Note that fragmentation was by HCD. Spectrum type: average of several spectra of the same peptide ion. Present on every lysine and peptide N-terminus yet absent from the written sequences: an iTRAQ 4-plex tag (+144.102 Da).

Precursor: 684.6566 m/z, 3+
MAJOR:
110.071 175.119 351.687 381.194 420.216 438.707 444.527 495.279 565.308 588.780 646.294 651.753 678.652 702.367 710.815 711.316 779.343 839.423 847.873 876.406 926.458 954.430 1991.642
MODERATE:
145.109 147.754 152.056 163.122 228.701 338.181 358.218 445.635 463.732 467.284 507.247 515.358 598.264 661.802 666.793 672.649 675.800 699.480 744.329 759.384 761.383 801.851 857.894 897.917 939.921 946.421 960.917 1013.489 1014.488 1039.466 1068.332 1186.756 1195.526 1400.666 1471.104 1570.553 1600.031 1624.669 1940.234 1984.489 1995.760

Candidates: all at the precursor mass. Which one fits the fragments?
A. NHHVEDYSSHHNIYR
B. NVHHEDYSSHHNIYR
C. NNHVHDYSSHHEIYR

NVHHEDYSSHHNIYR, option B.

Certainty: 99%
Peak assignments: 175.119 y1 | 338.181 y2 | 565.308 y4 | 702.367 y5 | 351.687 y5++ | 839.423 y6 | 420.216 y6++ | 926.458 y7 | 463.732 y7++ | 1013.489 y8 | 507.247 y8++ | 588.780 y9++ | 646.294 y10++ | 710.815 y11++ | 779.343 y12++ | 847.873 y13++ | 358.218 b2 | 495.279 b3 | 761.383 b5 | 381.194 b5++ | 876.406 b6 | 438.707 b6++ | 1039.466 b7 | 675.800 b10++ | 744.329 b11++ | 857.894 b13++ | 1195.526 b9-H2O | 598.264 b9-H2O++ | 666.793 b10-H2O++ | 467.284 a3 | 678.652 precursor-H2O+++ | 110.071 immonium H | 145.109 whole tag | 711.316 y11++ 13C | 1014.488 y8 13C